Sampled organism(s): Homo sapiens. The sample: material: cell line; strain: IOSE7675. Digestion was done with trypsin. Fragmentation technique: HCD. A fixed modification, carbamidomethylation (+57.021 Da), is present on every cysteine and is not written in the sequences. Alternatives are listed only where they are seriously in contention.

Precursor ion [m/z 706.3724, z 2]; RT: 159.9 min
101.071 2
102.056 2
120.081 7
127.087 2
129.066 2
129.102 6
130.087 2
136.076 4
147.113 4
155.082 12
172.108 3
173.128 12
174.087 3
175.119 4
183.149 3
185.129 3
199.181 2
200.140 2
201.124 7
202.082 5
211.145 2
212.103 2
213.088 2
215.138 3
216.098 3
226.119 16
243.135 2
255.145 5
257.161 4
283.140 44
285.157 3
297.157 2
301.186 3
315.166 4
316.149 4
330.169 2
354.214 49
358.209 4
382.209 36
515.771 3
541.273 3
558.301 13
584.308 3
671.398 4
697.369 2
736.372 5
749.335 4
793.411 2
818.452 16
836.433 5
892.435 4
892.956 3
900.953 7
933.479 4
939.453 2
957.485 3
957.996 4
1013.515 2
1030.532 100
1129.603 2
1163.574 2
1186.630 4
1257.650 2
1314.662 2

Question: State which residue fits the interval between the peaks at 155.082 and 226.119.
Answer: For a gap of 71.037, the match is alanine (A), with residue mass 71.037.

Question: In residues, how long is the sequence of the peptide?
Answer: It contains 14 residues.

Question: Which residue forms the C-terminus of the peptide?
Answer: It is arginine (R).

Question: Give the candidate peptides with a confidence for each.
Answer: PGAGVPDFLPSAQR
Probability correct: 0.99

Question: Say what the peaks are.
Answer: 101.071 Imm-Q; 120.081 Imm-F; 127.087 a2; 129.066 internal GA; 155.082 b2; 175.119 y1; 183.149 internal LP-28; 211.145 internal LP; 213.088 internal PD; 226.119 b3; 255.145 a4; 283.140 b4; 285.157 internal GAGV; 354.214 a5; 382.209 b5; 515.771 y9^2; 541.273 y5-17; 558.301 y5; 697.369 parent-18^2; 818.452 y7; 836.433 b9-18; 933.479 y8; 1013.515 y9-17; 1030.532 y9; 1129.603 y10; 1186.630 y11; 1257.650 y12

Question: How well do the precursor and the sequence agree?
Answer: The calculated value is m/z 706.3701, and the resulting error is +3.3 ppm.

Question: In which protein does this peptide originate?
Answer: Zinc finger CCCH domain-containing protein 4 (ZC3H4, Q9UPT8), residues 754 to 767.

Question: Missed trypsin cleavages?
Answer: It has none.

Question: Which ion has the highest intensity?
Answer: m/z: 1030.532 | Ion: y9 | Description: the last 9 residues (PDFLPSAQR), charge 1+